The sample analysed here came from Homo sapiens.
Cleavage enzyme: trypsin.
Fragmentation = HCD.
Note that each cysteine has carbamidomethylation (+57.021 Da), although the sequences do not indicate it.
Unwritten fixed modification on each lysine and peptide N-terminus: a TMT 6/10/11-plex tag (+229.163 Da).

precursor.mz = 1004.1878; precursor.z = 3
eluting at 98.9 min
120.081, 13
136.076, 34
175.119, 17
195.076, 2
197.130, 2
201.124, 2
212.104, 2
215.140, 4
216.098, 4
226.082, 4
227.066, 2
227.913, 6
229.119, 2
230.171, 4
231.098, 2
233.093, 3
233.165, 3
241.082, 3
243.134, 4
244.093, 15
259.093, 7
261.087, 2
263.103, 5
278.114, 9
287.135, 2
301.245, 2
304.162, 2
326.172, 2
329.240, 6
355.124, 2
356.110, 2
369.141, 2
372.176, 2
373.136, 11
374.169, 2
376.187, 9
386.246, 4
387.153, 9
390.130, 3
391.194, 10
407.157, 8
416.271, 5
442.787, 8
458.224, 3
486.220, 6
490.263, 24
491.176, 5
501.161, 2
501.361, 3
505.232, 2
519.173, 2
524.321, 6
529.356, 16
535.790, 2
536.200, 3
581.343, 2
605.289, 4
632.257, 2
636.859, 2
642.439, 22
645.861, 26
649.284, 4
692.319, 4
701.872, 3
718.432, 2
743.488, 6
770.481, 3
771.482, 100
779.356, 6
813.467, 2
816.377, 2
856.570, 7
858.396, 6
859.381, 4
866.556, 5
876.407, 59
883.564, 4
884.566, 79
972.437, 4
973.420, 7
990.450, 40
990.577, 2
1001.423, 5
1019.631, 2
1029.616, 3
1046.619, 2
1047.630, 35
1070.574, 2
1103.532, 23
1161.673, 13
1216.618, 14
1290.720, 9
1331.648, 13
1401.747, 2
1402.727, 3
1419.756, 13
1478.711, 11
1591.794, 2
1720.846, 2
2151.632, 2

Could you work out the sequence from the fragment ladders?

The uncharged mass of the precursor at m/z 1004.1878 (3+) is 3009.542 Da.

y ladder from the C-terminus, baseline water + proton = 19.018:
y1 175.119: +156.101 = R
y2 304.162: +129.043 = E
y3 391.194: +87.032 = S
y4 490.263: +99.069 = V
y5 605.289: +115.026 = D
y6 692.319: +87.030 = S
y7 779.356: +87.037 = S
y8 876.407: +97.051 = P
y9 990.450: +114.043 = N
y10 1103.532: +113.082 = L/I
y11 1216.618: +113.086 = L/I
y12 1331.648: +115.030 = D
y13 1478.711: +147.063 = F
y14 1591.794: +113.083 = L/I
y15 1720.846: +129.052 = E
Subtracting the last y ion from MH+: 1289.70 = an unassigned stretch

b series, N-terminal end first, starting from the mass of a proton (1.007):
b1 329.240: +328.233 = V with the terminal +229.16
b2 416.271: +87.031 = S
b3 529.356: +113.085 = L/I
b4 642.439: +113.083 = L/I
b5 771.482: +129.043 = E
b6 884.566: +113.084 = L/I
b7 1047.630: +163.064 = Y
b8 1161.673: +114.043 = N
b9 1290.720: +129.047 = E
b10 1419.756: +129.036 = E

Match = VSLLEIYNEELFDLLNPSSDVSER, mass (calc.) = 3009.539 Da. The ladders do not distinguish L from I.

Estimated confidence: 99%
Annotation:
| m/z | ion |
|---|---|
| 120.081 | immonium F |
| 136.076 | immonium Y |
| 175.119 | y1+ |
| 201.124 | int. SL |
| 212.104 | int. NP |
| 215.140 | int. LE-CO |
| 216.098 | int. NE-CO |
| 226.082 | int. NE-H2O |
| 229.119 | int. DL |
| 230.171 | cleaved tag |
| 231.098 | int. EE-CO |
| 241.082 | int. EE-H2O |
| 243.134 | int. LE |
| 244.093 | int. NE |
| 259.093 | int. EE |
| 263.103 | int. FD |
| 278.114 | int. YN |
| 287.135 | y2-NH3+ |
| 301.245 | a1+ |
| 304.162 | y2+ |
| 329.240 | b1+ |
| 355.124 | int. NEE-H2O |
| 372.176 | int. EEL |
| 373.136 | int. NEE |
| 374.169 | y3-NH3+ |
| 376.187 | int. LFD |
| 387.153 | int. PSSD |
| 391.194 | y3+ |
| 407.157 | int. YNE |
| 416.271 | b2+ |
| 486.220 | int. NEEL |
| 490.263 | y4+ |
| 501.361 | a3+ |
| 505.232 | int. ELFD |
| 529.356 | b3+ |
| 536.200 | int. YNEE |
| 605.289 | y5+ |
| 642.439 | b4+ |
| 692.319 | y6+ |
| 743.488 | a5+ |
| 771.482 | b5+ |
| 779.356 | y7+ |
| 856.570 | a6+ |
| 858.396 | y8-H2O+ |
| 859.381 | y8-NH3+ |
| 866.556 | b6-H2O+ |
| 876.407 | y8+ |
| 884.566 | b6+ |
| 972.437 | y9-H2O+ |
| 973.420 | y9-NH3+ |
| 990.450 | y9+ |
| 1019.631 | a7+ |
| 1029.616 | b7-H2O+ |
| 1047.630 | b7+ |
| 1103.532 | y10+ |
| 1161.673 | b8+ |
| 1216.618 | y11+ |
| 1290.720 | b9+ |
| 1331.648 | y12+ |
| 1401.747 | b10-H2O+ |
| 1402.727 | b10-NH3+ |
| 1419.756 | b10+ |
| 1478.711 | y13+ |
| 1591.794 | y14+ |
| 1720.846 | y15+ |